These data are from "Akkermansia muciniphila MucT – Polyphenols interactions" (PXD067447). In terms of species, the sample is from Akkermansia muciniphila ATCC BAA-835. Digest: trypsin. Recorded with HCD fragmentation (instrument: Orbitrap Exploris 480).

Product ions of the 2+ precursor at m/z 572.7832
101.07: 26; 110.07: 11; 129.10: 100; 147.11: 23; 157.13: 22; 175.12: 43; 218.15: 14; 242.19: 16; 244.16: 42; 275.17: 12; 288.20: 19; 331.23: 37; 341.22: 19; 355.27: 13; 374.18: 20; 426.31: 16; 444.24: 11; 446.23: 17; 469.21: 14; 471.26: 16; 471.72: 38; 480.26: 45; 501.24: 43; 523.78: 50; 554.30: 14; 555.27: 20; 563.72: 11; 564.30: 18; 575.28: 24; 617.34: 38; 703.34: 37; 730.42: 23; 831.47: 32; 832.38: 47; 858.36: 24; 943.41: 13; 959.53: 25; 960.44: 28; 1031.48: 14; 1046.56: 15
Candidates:
* LAQEQEEAAR (0.99)
Molecular formula: C46H77N15O19
Monoisotopic mass: 1143.5520 Da
Intensity explained: 29%
Cleavages seen: 7 of 9
From protein: Uncharacterized protein (Amuc_0126, B2ULS6)
Measured neutral mass: 1143.552 Da
What each peak is:
| m/z | ion |
|---|---|
| 101.07 | Q immonium |
| 157.13 | a2 |
| 175.12 | y1 |
| 446.23 | y4 |
| 471.72 | y8-H2O++ |
| 575.28 | y5 |
| 703.34 | y6 |
| 832.38 | y7 |
| 943.41 | y8-NH3 |
| 960.44 | y8 |
| 1031.48 | y9 |